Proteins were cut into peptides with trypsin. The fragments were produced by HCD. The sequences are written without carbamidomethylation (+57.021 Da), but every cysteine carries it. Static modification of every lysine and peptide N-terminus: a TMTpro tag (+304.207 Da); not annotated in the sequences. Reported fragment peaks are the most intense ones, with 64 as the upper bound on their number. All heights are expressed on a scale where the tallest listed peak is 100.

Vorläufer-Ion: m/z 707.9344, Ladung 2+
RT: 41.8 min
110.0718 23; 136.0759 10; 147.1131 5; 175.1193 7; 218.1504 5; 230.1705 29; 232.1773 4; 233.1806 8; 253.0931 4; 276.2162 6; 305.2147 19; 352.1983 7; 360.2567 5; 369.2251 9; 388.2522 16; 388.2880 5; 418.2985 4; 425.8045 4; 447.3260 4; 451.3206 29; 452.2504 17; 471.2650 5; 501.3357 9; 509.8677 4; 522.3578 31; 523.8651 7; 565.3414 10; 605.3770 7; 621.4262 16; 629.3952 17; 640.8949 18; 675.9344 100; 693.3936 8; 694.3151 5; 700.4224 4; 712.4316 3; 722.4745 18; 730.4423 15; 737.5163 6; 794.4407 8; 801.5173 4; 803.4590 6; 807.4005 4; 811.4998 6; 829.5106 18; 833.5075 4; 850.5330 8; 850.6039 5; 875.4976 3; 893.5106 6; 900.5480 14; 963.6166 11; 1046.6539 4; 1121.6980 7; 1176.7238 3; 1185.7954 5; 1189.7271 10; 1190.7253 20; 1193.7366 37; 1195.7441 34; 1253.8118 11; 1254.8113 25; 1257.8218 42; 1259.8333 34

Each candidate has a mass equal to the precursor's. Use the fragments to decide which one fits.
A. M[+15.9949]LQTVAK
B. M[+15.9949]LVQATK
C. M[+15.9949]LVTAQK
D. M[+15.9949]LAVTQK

Best fit: A
The number of matched b and y ions is 10 for A, 5 for B, 5 for C and 5 for D.

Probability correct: 99%
Fragment matches: 451.3206: y1 | 522.3578: y2 | 621.4262: y3 | 722.4745: y4 | 850.5330: y5 | 963.6166: y6 | 452.2504: b1 | 693.3936: b3 | 794.4407: b4 | 893.5106: b5 | 833.5075: y5-NH3 | 501.3357: b2-CH4SO | 629.3952: b3-CH4SO | 730.4423: b4-CH4SO | 829.5106: b5-CH4SO | 875.4976: b5-H2O | 900.5480: b6-CH4SO | 675.9344: prec-CH4SO(2+) | 305.2147: whole tag